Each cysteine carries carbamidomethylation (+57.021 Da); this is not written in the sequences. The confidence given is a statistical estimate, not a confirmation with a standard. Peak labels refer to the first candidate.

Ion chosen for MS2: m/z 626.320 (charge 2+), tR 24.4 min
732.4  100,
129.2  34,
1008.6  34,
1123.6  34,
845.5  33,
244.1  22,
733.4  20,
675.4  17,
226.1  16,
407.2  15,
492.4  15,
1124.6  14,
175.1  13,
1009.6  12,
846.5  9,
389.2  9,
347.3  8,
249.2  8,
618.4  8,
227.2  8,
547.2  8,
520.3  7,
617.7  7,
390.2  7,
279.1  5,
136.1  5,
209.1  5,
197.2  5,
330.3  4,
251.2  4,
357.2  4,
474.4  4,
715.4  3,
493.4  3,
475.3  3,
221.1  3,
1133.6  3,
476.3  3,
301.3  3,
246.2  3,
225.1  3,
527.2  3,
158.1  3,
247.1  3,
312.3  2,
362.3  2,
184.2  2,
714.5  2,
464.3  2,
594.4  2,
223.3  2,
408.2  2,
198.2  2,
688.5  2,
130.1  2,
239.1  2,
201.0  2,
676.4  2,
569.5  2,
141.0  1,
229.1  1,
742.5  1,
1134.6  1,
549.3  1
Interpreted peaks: {"y1": 175.1, "y2": 246.2, "y3": 347.3, "y4": 476.3, "y5": 547.2, "y6": 618.4, "y7": 675.4, "y8": 732.4, "y9": 845.5, "y10": 1008.6, "y11": 1123.6, "b2": 244.1, "b3": 407.2, "b4": 520.3, "y1-NH3": 158.1, "y8-H2O": 714.5, "y8-NH3": 715.4, "b2-H2O": 226.1, "b3-H2O": 389.2, "a4": 492.4, "imm. Y": 136.1, "b3 iso1": 408.2, "y7 iso1": 676.4, "y8 iso1": 733.4, "y9 iso1": 846.5, "y10 iso1": 1009.6, "y11 iso1": 1124.6}
Proposed peptide: KDYIGGAAETAR (prob. 99%)
PTMs: none
Chemical formula: C53H86N16O19
Intensity explained: 74%
Bonds covered: 11 of 11
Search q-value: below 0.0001
Protein match: acyl-CoA oxidase (MSMEG_4474, A0R0Q9)
Species: Mycolicibacterium smegmatis
Precursor neutral mass: 1250.625 Da
Order taken from the database: none

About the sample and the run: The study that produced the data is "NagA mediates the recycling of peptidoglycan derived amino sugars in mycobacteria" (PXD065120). This one is from Mycolicibacterium smegmatis. Recorded for this sample: material: whole cells; medium: Middlebrook 7H9; time: mid-exponential phase (OD600 0.8); genotype: wild type. Protein digestion was performed with trypsin. Measured on Orbitrap Fusion. Fragment m/z values are accurate only to about 0.5.